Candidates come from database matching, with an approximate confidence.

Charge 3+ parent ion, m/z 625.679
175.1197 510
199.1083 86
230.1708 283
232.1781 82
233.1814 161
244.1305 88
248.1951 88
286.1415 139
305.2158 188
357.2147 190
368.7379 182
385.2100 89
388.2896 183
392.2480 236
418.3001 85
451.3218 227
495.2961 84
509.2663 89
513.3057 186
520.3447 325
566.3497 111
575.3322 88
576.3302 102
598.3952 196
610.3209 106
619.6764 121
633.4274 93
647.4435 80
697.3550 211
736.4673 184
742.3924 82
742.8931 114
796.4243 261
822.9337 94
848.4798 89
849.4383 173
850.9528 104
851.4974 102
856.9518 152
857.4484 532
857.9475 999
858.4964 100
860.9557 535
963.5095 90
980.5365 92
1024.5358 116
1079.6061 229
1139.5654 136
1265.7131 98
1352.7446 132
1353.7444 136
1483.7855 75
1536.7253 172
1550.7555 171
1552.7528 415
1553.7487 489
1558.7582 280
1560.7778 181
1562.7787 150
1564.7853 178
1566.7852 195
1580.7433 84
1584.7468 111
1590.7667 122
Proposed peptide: [TMTpro]-SMSSVVEDK[TMTpro]ER [99%]
Modified residues: a TMTpro tag on the N-terminus and a TMTpro tag on K9
Molecular formula: C66[13C]14H137N17[15N]4O27S
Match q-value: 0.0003
From protein: Krev interaction trapped protein 1 (Krit1, Q6S5J6)
Protein positions: 274-284
Neutral mass: 1874.015 Da
Residues the ladder does not order: K9-E10
Peak labels:
175.1197 510 y1
199.1083 86 ?
230.1708 283 ?
232.1781 82 ?
233.1814 161 ?
244.1305 88 ?
248.1951 88 ?
286.1415 139 ?
305.2158 188 whole tag
357.2147 190 ?
368.7379 182 y3^2
385.2100 89 ?
388.2896 183 ?
392.2480 236 b1
418.3001 85 ?
451.3218 227 ?
495.2961 84 a2
509.2663 89 ?
513.3057 186 ?
520.3447 325 ?
566.3497 111 ?
575.3322 88 ?
576.3302 102 ?
598.3952 196 ?
610.3209 106 b3
619.6764 121 precursor-H2O^3
633.4274 93 ?
647.4435 80 ?
697.3550 211 b4
736.4673 184 y3
742.3924 82 y10^2
742.8931 114 y10^2 isotope
796.4243 261 b5
822.9337 94 ?
848.4798 89 ?
849.4383 173 ?
850.9528 104 b10^2
851.4974 102 y4
856.9518 152 ?
857.4484 532 ?
857.9475 999 ?
858.4964 100 ?
860.9557 535 ?
963.5095 90 y5-NH3
980.5365 92 y5
1024.5358 116 b7
1079.6061 229 y6
1139.5654 136 b8
1265.7131 98 y8
1352.7446 132 y9
1353.7444 136 y9 isotope
1483.7855 75 y10
1536.7253 172 ?
1550.7555 171 ?
1552.7528 415 ?
1553.7487 489 ?
1558.7582 280 ?
1560.7778 181 ?
1562.7787 150 ?
1564.7853 178 ?
1566.7852 195 ?
1580.7433 84 ?
1584.7468 111 ?
1590.7667 122 ?

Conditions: Sample source (organism): Mus musculus. The study examines how protein solubility changes in the mouse hippocampus during aging, profiling soluble and insoluble protein fractions. Samples from different ages and fractions were labelled with 18-plex TMT, pooled, and fractionated by basic pH reverse phase chromatography, so each run holds all conditions. The sample: run type: fraction series; material: hippocampus; fraction: 40. For digestion, trypsin was used. Note that the data were acquired on Orbitrap Exploris 480 with HCD fragmentation.